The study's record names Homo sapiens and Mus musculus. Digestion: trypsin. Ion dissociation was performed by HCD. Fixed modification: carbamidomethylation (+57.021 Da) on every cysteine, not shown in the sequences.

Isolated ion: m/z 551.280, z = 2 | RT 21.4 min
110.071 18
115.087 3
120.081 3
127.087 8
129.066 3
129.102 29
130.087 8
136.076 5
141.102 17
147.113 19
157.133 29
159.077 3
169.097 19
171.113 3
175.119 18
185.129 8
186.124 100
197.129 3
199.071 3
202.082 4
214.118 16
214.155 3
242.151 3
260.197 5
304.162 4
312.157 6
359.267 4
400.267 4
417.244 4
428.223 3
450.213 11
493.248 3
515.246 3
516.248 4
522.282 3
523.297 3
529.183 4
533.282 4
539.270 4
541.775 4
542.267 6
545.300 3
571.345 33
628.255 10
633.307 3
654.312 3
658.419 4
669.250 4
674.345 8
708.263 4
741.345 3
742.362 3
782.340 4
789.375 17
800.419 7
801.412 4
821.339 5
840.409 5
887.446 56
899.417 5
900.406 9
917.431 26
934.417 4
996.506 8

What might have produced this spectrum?
AIQDEQLER
Conf.: 99%

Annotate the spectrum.
157.133 -> a2; 917.431 -> y7; 175.119 -> y1; 789.375 -> y6; 450.213 -> y7-H2O^2; 900.406 -> y7-NH3; 185.129 -> b2; 674.345 -> y5; 542.267 -> precursor-H2O^2; 899.417 -> y7-H2O; 417.244 -> y3; 304.162 -> y2; 545.300 -> y4

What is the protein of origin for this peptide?
Transmembrane protein 266 (Tmem266, Q8BZB3, Mus musculus), residues 239 to 247.

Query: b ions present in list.
b2.

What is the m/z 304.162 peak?
At m/z 304.162: y2, corresponding to the last 2 residues (ER), charge 1+.

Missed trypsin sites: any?
None.